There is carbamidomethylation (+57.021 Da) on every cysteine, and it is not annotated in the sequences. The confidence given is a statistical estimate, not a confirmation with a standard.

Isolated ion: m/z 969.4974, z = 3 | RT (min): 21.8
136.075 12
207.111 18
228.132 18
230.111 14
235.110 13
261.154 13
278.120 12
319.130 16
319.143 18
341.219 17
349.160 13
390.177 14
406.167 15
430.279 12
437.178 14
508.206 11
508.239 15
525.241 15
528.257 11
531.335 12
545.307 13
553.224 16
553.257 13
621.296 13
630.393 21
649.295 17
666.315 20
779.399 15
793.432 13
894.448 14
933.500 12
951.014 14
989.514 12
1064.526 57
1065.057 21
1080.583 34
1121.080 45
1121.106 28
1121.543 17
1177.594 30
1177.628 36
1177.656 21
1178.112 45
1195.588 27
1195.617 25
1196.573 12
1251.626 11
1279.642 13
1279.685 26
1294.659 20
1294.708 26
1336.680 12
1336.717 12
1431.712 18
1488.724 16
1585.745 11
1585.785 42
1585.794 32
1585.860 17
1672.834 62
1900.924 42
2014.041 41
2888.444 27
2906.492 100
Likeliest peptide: AYNGFLINLIDSPGHVDFSSEVTAALR
Est. probability: 0.99
Alternative assignments: -
Modifications: none
Formula: C131H200N34O41
Monoisotopic mass: 2905.4610 Da
Mass error: +3.2 ppm
Matched intensity: 52%
Taxon: Strongyloides stercoralis
Matched peaks: 136.075 [imm Y], 207.111 [a2], 228.132 [int(IN)], 235.110 [b2], 341.219 [int(LIN)], 406.167 [b4], 430.279 [y4], 531.335 [y5], 630.393 [y6], 649.295 [b6-NH3], 666.315 [b6], 779.399 [b7], 894.448 [y17++], 933.500 [y9], 989.514 [b9-NH3], 1064.526 [y20++], 1080.583 [y10], 1121.080 [y21++], 1177.594 [y11-H2O], 1177.628 [y22++], 1195.588 [y11], 1279.685 [y24++], 1294.659 [y12], 1336.680 [y25++], 1431.712 [y13], 1488.724 [y14], 1585.794 [y15], 1672.834 [y16], 1900.924 [y18], 2014.041 [y19]

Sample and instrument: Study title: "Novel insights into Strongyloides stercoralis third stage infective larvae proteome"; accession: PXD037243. In terms of species, the sample is from Strongyloides stercoralis. Sample details: material: infective third-stage larvae (iL3); time: 3 days agar plate culture; extract: RapiGest SF in TEAB lysate, tryptic digest. Proteolysis was carried out with trypsin. Data acquired on TripleTOF 5600.